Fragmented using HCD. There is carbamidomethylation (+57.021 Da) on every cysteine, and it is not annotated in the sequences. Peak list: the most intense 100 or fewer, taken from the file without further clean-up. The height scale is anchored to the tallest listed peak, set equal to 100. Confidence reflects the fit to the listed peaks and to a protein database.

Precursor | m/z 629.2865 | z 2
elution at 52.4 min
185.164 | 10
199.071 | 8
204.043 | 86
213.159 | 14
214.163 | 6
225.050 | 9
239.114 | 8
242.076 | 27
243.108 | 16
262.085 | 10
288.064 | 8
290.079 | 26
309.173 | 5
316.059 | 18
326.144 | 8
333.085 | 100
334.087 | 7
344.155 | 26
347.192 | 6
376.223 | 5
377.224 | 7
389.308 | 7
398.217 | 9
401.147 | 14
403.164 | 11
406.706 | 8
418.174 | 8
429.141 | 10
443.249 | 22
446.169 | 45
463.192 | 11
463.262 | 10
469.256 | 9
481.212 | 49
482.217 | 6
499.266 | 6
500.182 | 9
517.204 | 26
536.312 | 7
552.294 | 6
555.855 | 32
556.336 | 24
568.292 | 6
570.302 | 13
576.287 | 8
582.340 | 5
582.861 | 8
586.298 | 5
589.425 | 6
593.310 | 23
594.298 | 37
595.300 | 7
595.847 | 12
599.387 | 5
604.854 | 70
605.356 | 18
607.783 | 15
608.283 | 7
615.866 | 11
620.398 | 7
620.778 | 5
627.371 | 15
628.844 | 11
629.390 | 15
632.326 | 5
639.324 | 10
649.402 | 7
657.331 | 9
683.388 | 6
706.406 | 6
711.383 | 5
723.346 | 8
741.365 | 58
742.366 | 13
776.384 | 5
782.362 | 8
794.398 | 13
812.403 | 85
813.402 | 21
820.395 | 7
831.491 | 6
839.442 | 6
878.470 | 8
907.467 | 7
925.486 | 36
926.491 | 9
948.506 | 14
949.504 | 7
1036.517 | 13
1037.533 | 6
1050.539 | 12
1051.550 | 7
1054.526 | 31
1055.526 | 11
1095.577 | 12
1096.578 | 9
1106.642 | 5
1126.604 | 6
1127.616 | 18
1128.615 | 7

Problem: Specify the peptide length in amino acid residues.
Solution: The peptide has 10 residues.

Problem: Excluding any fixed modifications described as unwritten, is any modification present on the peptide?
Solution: Yes, namely carbamylation on the N-terminus.

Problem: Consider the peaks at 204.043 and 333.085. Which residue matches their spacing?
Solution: Subtraction gives 129.042, which matches the residue mass of glutamate (E) (129.043).

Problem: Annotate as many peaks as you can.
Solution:
| m/z | ion |
|---|---|
| 333.085 | b_2+ |
| 204.043 | b_1+ |
| 812.403 | y_7+ |
| 741.365 | y_6+ |
| 481.212 | y_4+ |
| 446.169 | b_3+ |
| 594.298 | y_5+ |
| 925.486 | y_8+ |
| 1054.526 | y_9+ |
| 344.155 | y_3+ |
| 517.204 | b_4+ |
| 813.402 | y_7+ 13C |
| 243.108 | y_2+ |
| 742.366 | y_6+ 13C |
| 1036.517 | y_9-H2O+ |
| 794.398 | y_7-H2O+ |
| 1055.526 | y_9+ 13C |
| 926.491 | y_8+ 13C |
| 398.217 | internal FLH |
| 469.256 | internal AFLH |
| 576.287 | y_5-H2O+ |
| 239.114 | internal HT |
| 418.174 | a_3+ |
| 326.144 | y_3-H2O+ |
| 406.706 | y_7++ |
| 595.300 | y_5+ 13C |
| 334.087 | b_2+ 13C |
| 499.266 | internal FLHT |
| 482.217 | y_4+ 13C |
| 620.778 | parent-NH3++ |

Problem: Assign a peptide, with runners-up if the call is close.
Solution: (+43.01)-CELAFLHTSH
Assignment confidence: near certain, 99%

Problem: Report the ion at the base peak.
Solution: m/z 333.085 = b_2+; the first 2 residues (CE), charge 1+.

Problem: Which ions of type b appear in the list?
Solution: b1, b2, b3 and b4.